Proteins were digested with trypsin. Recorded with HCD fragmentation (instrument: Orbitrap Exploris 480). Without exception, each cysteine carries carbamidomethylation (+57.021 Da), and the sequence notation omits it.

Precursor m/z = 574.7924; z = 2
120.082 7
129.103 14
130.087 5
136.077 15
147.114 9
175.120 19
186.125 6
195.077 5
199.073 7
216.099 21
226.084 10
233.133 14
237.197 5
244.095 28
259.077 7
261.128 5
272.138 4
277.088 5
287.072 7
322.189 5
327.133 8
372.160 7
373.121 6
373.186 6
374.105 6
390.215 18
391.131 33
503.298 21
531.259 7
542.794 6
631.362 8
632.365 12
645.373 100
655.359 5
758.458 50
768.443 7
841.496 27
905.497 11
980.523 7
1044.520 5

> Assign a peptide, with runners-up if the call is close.
NEM(+15.99)IAAITNR (prob. 99%)

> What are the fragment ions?
175.120 (y1) | 216.099 (a2) | 226.084 (b2-H2O) | 233.133 (internal-M(+15.99)I-CO) | 244.095 (b2) | 259.077 (internal-EM(+15.99)-H2O) | 261.128 (internal-M(+15.99)I) | 272.138 (y2-NH3) | 277.088 (internal-EM(+15.99)) | 327.133 (b3-CH4SO) | 373.121 (b3-H2O) | 373.186 (y3-NH3) | 374.105 (b3-NH3) | 390.215 (y3) | 391.131 (b3) | 503.298 (y4) | 542.794 (parent-CH4SO++) | 645.373 (y6) | 758.458 (y7) | 841.496 (y8-CH4SO) | 905.497 (y8)

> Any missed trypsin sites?
None present.

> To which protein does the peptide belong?
Nucleosome assembly protein (692892, A0A8R2DN66), residues 104 to 113.

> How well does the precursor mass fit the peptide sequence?
The m/z should be 574.7901 in theory, so the error is +4.1 ppm.

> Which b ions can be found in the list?
b2 and b3.